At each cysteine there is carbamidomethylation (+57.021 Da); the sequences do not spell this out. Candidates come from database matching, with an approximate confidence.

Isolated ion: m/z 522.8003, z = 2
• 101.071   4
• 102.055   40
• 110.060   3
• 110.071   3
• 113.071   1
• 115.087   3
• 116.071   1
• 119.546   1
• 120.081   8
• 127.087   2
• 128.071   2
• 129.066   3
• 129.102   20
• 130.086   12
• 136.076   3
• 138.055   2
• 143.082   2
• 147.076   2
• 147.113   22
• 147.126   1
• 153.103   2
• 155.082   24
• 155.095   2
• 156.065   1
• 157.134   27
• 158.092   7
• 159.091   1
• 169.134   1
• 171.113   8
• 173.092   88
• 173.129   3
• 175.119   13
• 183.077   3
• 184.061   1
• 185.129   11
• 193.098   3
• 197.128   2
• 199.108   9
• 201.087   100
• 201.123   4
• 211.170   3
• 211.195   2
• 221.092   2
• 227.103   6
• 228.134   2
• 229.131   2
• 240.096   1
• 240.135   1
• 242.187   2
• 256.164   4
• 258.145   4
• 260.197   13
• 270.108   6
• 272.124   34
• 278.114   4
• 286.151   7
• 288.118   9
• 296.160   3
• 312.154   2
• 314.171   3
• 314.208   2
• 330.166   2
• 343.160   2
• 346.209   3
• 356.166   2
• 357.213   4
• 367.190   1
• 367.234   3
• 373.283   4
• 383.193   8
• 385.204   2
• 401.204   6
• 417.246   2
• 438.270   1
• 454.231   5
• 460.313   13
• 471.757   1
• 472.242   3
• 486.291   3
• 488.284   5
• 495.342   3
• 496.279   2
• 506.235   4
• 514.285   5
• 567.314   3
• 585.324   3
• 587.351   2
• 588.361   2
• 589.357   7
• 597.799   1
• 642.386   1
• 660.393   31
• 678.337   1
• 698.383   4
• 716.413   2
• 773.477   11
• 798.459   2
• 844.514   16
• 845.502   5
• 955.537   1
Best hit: AEAIAESLLK (very strong)
PTMs: none
Monoisotopic mass: 1043.5863 Da
Precursor mass error: -0.2 ppm
Intensity explained: 69%
Backbone bonds with an ion: 8 of 9
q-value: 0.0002
Neutral mass: 1043.586 Da
Ion assignments: 102.055 is immonium E; 129.102 is y1-H2O; 130.086 is y1-NH3; 147.113 is y1; 157.134 is int(AI-CO); 173.092 is a2; 173.129 is int(SL-CO); 183.077 is b2-H2O; 185.129 is int(AI); 201.087 is b2; 201.123 is int(SL); 242.187 is y2-H2O; 256.164 is int(AIA); 260.197 is y2; 270.108 is int(AES-H2O); 272.124 is b3; 288.118 is int(AES); 296.160 is int(EAI-H2O); 312.154 is int(ESL-H2O); 314.171 is int(EAI); 314.208 is int(SLL); 330.166 is int(ESL); 357.213 is a4; 373.283 is y3; 385.204 is b4; 401.204 is int(IAES); 460.313 is y4; 514.285 is p-NH3++; 589.357 is y5; 642.386 is y6-H2O; 660.393 is y6; 773.477 is y7; 844.514 is y8

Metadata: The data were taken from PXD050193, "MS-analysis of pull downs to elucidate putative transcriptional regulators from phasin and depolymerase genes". Sample source (organism): Cupriavidus necator H16. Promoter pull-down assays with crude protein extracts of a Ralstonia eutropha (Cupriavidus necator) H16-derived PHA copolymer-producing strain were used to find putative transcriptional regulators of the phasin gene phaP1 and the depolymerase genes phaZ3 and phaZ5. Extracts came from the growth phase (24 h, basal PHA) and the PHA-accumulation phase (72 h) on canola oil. Digestion was done with trypsin. Acquired on Q Exactive HF. Note that fragments of known charge are reported as if singly charged.